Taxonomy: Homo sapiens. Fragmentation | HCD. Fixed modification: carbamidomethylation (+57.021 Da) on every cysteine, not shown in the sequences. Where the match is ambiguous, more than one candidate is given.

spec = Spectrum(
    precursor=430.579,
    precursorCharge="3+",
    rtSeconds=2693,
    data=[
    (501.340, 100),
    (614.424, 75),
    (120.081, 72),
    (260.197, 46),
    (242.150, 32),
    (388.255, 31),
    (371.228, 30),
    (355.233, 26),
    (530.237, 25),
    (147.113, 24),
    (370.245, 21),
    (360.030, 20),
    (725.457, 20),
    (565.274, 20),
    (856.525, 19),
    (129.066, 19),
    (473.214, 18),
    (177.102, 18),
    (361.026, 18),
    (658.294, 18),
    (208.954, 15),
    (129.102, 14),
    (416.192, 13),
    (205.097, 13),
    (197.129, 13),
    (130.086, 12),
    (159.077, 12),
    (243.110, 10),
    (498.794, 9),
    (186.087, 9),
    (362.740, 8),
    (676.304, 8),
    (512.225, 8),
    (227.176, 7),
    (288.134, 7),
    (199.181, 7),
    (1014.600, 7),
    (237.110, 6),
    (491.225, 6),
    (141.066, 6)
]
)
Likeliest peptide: AGFGTGGQLLQLK, probability 99%
Mods: none
Bonds covered: 9 of 12
Source protein: Nucleoporin p58/p45 (NUP58, Q9BVL2)
Protein positions: 576-588
Measured neutral mass: 1288.715 Da
Order not fixed by the main ion series: A1-G2, G4-T5, G7-Q8
Peak assignments: 147.113 [y1] | 260.197 [y2] | 388.255 [y3] | 501.340 [y4] | 614.424 [y5] | 856.525 [y8] | 1014.600 [y10] | 129.066 [b2] | 491.225 [b6] | 676.304 [b8] | 129.102 [y1-H2O] | 130.086 [y1-NH3] | 370.245 [y3-H2O] | 371.228 [y3-NH3] | 725.457 [y6-NH3] | 498.794 [y10-H2O(2+)] | 416.192 [b5-H2O] | 473.214 [b6-H2O] | 530.237 [b7-H2O] | 658.294 [b8-H2O] | 141.066 [internal GT-H2O] | 159.077 [internal GT] | 177.102 [internal GF-CO] | 186.087 [internal GQ] | 199.181 [internal LL-CO] | 205.097 [internal GF] | 227.176 [internal LL] | 242.150 [internal QL] | 243.110 [internal GGQ] | 355.233 [internal QLL] | 120.081 [imm F]